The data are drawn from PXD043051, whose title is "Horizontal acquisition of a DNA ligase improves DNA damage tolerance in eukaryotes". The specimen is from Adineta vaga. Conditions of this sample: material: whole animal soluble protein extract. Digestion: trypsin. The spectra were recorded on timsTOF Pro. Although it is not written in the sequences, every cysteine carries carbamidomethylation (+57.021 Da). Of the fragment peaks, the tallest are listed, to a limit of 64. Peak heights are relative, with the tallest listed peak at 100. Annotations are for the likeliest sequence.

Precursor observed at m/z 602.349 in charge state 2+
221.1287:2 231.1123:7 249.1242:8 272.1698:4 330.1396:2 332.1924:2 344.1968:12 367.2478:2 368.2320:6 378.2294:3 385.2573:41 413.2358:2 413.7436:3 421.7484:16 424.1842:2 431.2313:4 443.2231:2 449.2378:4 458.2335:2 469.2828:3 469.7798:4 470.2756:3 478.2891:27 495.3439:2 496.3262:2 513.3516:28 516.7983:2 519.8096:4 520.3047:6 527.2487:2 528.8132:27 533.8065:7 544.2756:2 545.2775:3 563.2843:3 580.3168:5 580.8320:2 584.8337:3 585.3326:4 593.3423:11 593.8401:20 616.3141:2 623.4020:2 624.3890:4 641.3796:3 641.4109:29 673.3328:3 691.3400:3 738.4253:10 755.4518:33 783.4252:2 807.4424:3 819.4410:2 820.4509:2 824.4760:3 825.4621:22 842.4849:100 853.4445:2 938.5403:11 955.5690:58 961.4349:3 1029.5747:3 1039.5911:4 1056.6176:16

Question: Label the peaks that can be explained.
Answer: y3 +PIR at 385.26 | y4 +K at 513.35 | y5 +Q at 641.41 | y6 +N at 755.45 | y6^2+ at 378.23 | y7 +S at 842.48 | y7^2+ at 421.75 | y8 +L at 955.57 | y8^2+ at 478.29 | y9 +T at 1056.62 | y9^2+ at 528.81 | b2 +FT at 249.12 | b4 +LS at 449.24 | b5 +N at 563.28 | b6 +Q at 691.34 | b7 +K at 819.44 | b9 +PI at 1029.57 | y3-H2O at 367.25 | y3-NH3 at 368.23 | y4-H2O at 495.34 | y4-NH3 at 496.33 | y5-NH3 at 624.39 | y6-NH3 at 738.43 | y7-H2O at 824.48 | y7-NH3 at 825.46 | y7-NH3^2+ at 413.24 | y8-NH3 at 938.54 | y8-H2O^2+ at 469.28 | y8-NH3^2+ at 469.78 | y9-NH3 at 1039.59 | y9-H2O^2+ at 519.81 | y9-NH3^2+ at 520.30 | b2-H2O at 231.11 | b3-H2O at 344.20 | b4-H2O at 431.23 | b5-H2O at 545.28 | b6-H2O at 673.33 | a2 at 221.13 | precursor-H2O^2+ at 593.34 | precursor-NH3^2+ at 593.84 | SNQ internal at 330.14 | LSNQ internal at 443.22 | SNQK internal at 458.23 | b7 isotope at 820.45

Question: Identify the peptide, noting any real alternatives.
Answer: FTLSNQKPIR, probability 99%

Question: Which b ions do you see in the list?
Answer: b2, b4, b5, b6, b7 and b9.

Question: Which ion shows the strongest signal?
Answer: That peak, m/z 842.4849, is y7: the last 7 residues (SNQKPIR), charge 1+.

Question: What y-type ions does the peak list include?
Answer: y3, y4, y5, y6, y7, y8 and y9.